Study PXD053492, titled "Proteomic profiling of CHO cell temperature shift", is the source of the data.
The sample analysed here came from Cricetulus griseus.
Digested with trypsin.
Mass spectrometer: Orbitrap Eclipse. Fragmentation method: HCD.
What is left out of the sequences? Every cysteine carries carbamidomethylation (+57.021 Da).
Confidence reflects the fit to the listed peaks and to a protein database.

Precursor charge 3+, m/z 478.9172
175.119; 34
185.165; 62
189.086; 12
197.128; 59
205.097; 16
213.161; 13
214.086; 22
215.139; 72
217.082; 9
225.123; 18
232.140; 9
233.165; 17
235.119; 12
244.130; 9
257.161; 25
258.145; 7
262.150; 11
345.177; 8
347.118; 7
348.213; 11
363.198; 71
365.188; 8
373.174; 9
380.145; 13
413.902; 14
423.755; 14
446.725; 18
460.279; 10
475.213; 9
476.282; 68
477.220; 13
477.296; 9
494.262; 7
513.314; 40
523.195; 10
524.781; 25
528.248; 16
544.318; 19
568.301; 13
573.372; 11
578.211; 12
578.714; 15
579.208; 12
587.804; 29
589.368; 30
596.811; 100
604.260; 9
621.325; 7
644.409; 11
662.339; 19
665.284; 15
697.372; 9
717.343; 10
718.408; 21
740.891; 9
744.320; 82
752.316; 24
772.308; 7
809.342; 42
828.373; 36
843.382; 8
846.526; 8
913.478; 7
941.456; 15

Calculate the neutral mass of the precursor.
From (m/z − 1.00728) × 3 we get 1433.730 Da.

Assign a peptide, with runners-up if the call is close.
{"EIGSSDKEILTSR": "secure"}

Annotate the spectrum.
596.811 y11^2, 215.139 a2, 363.198 y3, 476.282 y4, 828.373 b8-H2O, 175.119 y1, 589.368 y5, 587.804 y11-H2O^2, 524.781 y9^2, 718.408 y6, 225.123 b2-H2O, 941.456 b9-H2O, 423.755 y7^2, 568.301 y10^2, 189.086 internal TS, 262.150 y2, 717.343 b7, 244.130 internal DK, 373.174 internal DKE, 345.177 internal IGSS, 258.145 internal KE, 347.118 internal GSSD

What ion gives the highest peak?
Peak at m/z 596.811, assigned y11^2: the last 11 residues (GSSDKEILTSR), charge 2+.

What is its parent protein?
Polynucleotide phosphorylase 1 (H671_1g2803, A0A061IPL2), residues 126 to 138; it is shared, with other genes numbering 2.